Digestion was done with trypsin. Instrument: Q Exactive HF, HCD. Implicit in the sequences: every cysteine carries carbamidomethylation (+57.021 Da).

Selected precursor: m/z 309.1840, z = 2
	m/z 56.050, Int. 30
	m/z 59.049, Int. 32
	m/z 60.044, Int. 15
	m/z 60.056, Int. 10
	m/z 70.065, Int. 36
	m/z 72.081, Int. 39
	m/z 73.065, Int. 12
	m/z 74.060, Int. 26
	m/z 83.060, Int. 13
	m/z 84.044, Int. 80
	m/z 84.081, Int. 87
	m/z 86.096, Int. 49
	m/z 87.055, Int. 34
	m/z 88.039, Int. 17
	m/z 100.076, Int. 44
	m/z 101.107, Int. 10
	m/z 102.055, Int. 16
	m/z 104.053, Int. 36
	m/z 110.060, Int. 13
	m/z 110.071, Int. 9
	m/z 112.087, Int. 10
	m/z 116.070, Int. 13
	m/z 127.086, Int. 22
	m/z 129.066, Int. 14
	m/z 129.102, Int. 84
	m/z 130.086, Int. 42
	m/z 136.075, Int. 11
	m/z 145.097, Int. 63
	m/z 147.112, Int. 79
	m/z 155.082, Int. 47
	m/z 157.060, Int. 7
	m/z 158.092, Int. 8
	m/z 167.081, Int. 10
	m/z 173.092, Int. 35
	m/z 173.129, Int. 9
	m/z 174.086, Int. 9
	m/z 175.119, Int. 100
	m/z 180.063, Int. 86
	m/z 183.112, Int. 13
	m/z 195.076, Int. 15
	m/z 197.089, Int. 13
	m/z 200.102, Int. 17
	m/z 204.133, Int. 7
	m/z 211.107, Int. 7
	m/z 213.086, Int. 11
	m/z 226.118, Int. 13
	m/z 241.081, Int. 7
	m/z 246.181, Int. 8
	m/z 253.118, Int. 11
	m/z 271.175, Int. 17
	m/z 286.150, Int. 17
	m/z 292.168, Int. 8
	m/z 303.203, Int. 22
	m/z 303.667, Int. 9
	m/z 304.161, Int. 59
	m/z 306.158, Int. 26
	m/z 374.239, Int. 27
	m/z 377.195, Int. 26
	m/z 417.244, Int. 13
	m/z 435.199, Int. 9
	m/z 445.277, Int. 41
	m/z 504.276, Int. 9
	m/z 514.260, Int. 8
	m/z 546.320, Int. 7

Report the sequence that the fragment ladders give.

The precursor at m/z 309.1840, charge 2+, has a neutral mass of 616.353 Da.

Starting from water plus a proton (19.018), the y series reads from the C-terminus:
y1 147.112: +128.094 = K
y2 246.181: +99.069 = V
y3 303.203: +57.022 = G
y4 374.239: +71.036 = A
y5 445.277: +71.038 = A
y6 546.320: +101.043 = T
Remaining mass between the last y ion and MH+: 71.04 = A

Match = ATAAGVK, mass (calc.) = 616.354 Da.

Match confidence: 0.99
Peaks accounted for: immonium V = 72.081 | immonium T = 74.060 | immonium K-NH3 = 84.081 | immonium K = 101.107 | y1-H2O = 129.102 | y1-NH3 = 130.086 | a2 = 145.097 | y1 = 147.112 | b2-H2O = 155.082 | b2 = 173.092 | int(AAG) = 200.102 | b3-H2O = 226.118 | y2 = 246.181 | y3 = 303.203 | y4 = 374.239 | y5 = 445.277 | y6 = 546.320